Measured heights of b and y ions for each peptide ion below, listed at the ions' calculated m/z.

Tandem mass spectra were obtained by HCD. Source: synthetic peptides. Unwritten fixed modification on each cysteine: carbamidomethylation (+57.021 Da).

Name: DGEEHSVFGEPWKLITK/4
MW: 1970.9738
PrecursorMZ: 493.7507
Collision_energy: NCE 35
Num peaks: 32
147.113 36 y_1
173.056 14 b_2
248.160 23 y_2
284.604 2 b_5++
295.857 2 y_7+++
301.715 1 y_5++
302.098 2 b_3
328.120 2 b_6++
361.245 6 y_3
394.755 2 y_6++
406.901 7 y_10+++
443.281 100 y_7++
474.329 12 y_4
507.803 2 y_8++
514.621 8 y_13+++
536.313 26 y_9++
557.635 7 y_14+++
568.200 1 b_5
600.649 4 y_15+++
602.424 14 y_5
609.848 40 y_10++
619.656 13 y_16+++
655.232 3 b_6
659.382 4 y_11++
702.898 7 y_12++
754.300 1 b_7
788.503 11 y_6
806.376 2 b_14++
835.949 2 y_14++
862.918 1 b_15++
885.556 19 y_7
1071.620 2 y_9

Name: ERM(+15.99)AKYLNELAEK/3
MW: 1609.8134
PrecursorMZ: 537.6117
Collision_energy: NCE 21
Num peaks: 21
147.113 57 y_1
276.155 13 y_2
286.151 4 b_2
316.663 9 b_5++
347.193 17 y_3
398.195 35 b_6++
454.737 39 b_7++
460.277 17 y_4
490.258 35 y_8++
504.223 13 b_4
511.758 9 b_8++
576.279 17 b_9++
589.319 17 y_5
632.318 52 b_5
632.821 9 b_10++
663.342 9 y_11++
668.340 26 b_11++
703.362 61 y_6
732.861 100 b_12++
816.446 30 y_7
979.509 22 y_8

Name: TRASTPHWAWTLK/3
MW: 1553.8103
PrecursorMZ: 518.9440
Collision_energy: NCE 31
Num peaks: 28
147.113 56 y_1
258.156 2 b_2
259.140 2 b_5++
260.197 20 y_2
307.666 18 b_6++
329.193 1 b_3
361.245 15 y_3
376.196 88 b_7++
402.724 2 y_6++
416.225 4 b_4
469.236 53 b_8++
471.253 7 y_7++
504.754 100 b_9++
517.273 96 b_5
519.780 15 y_8++
547.324 17 y_4
570.303 9 y_9++
597.794 29 b_10++
614.326 7 b_6
618.361 42 y_5
648.318 37 b_11++
649.338 9 y_11++
704.860 8 b_12++
751.385 35 b_7
804.440 58 y_6
937.464 3 b_8
941.499 9 y_7
1008.501 4 b_9

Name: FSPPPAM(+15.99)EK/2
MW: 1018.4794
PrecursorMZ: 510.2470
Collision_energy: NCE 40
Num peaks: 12
147.113 9 y_1
235.108 9 b_2
276.155 3 y_2
296.144 14 y_5++
344.670 100 y_6++
393.197 38 y_7++
423.191 7 y_3
494.228 8 y_4
591.281 75 y_5
597.303 2 b_6
688.333 93 y_6
785.386 19 y_7

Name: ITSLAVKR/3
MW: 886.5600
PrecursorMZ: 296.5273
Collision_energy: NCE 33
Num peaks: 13
175.119 54 y_1
201.645 1 y_3++
215.139 1 b_2
237.163 8 y_4++
293.705 7 y_5++
302.171 1 b_3
303.214 16 y_2
337.221 4 y_6++
387.745 2 y_7++
402.282 32 y_3
473.319 100 y_4
586.404 40 y_5
673.436 20 y_6

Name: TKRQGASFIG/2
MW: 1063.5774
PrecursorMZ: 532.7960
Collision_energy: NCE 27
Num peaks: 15
189.123 16 y_2
230.150 2 b_2
321.688 2 b_6++
336.192 2 y_3
365.204 3 b_7++
386.251 2 b_3
438.738 75 b_8++
482.272 2 y_9++
495.280 100 b_9++
514.310 1 b_4
571.331 2 b_5
642.368 8 b_6
729.400 6 b_7
835.442 5 y_8
876.469 33 b_8

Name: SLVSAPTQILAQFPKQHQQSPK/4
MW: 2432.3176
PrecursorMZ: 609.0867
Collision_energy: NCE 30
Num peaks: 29
147.113 5 y_1
201.123 57 b_2
244.166 8 y_2
300.192 10 b_3
331.198 2 y_3
387.224 4 b_4
458.261 4 b_5
459.256 2 y_4
539.294 11 y_9++
587.315 5 y_5
612.828 7 y_10++
627.011 2 y_16+++
659.362 100 y_17+++
676.857 6 y_11++
683.041 27 y_18+++
712.376 30 y_12++
724.374 5 y_6
768.918 48 y_13++
784.420 2 b_8
825.460 35 y_14++
852.432 4 y_7
889.489 27 y_15++
940.013 26 y_16++
980.527 2 y_8
988.539 33 y_17++
1024.058 6 y_18++
1067.574 8 y_19++
1077.580 13 y_9
1224.648 2 y_10

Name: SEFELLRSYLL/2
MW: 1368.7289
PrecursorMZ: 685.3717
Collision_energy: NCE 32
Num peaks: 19
132.102 26 y_1
217.082 100 b_2
245.186 38 y_2
364.150 23 b_3
438.235 7 b_7++
481.751 4 b_8++
493.193 19 b_4
563.282 2 b_9++
606.277 6 b_5
651.382 51 y_5
719.361 2 b_6
764.466 69 y_6
875.462 26 b_7
877.551 76 y_7
962.494 31 b_8
1006.593 67 y_8
1125.557 78 b_9
1153.662 76 y_9
1238.642 23 b_10

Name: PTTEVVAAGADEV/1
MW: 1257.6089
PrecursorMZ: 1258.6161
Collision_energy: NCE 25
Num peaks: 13
429.198 30 b_4
528.266 65 b_5
561.251 13 y_6
627.335 100 b_6
632.289 29 y_7
698.372 84 b_7
731.357 19 y_8
769.409 79 b_8
826.430 32 b_9
830.425 6 y_9
897.468 39 b_10
1012.495 35 b_11
1141.537 50 b_12

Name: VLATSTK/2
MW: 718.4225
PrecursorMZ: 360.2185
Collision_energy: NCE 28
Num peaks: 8
147.113 11 y_1
213.160 21 b_2
248.160 9 y_2
310.684 2 y_6++
335.193 13 y_3
436.240 13 y_4
507.277 100 y_5
620.361 46 y_6

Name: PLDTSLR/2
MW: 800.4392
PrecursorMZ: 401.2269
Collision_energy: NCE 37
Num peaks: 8
175.119 52 y_1
211.144 7 b_2
288.203 7 y_2
326.171 6 b_3
375.235 10 y_3
476.283 100 y_4
591.310 80 y_5
704.394 68 y_6

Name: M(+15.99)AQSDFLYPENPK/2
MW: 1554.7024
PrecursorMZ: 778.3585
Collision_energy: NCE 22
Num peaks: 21
219.080 13 b_2
244.166 12 y_2
347.138 20 b_3
358.208 6 y_3
434.170 6 b_4
487.251 2 y_4
549.197 10 b_5
584.304 100 y_5
669.322 7 y_11++
696.266 8 b_6
747.367 40 y_6
809.350 17 b_7
860.451 16 y_7
972.413 34 b_8
1007.520 15 y_8
1122.547 12 y_9
1198.509 2 b_10
1209.579 33 y_10
1312.551 4 b_11
1337.637 13 y_11
1408.674 2 y_12